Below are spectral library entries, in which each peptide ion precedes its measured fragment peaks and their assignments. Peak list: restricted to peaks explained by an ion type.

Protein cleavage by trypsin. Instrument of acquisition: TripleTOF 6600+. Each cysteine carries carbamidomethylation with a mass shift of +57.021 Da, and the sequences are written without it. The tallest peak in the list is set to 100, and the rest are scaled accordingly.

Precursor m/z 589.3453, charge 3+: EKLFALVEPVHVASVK
120.082 (33) "imm F"
129.103 (56) "y1-H2O"
147.116 (24) "y1"
240.133 (38) "b2-H2O"
258.144 (19) "b2"
353.215 (14) "b3-H2O"
371.233 (19) "b3"
418.754 (43) "y8^2"
571.325 (20) "b5-H2O"
640.369 (19) "y6"
698.409 (33) "y13^2"
836.486 (100) "y8"
912.523 (19) "b8-H2O"
965.546 (39) "y9"
1064.611 (19) "y10"
1177.693 (14) "y11"
1248.731 (19) "y12"
1508.886 (19) "y14"
Estimated probability: 99%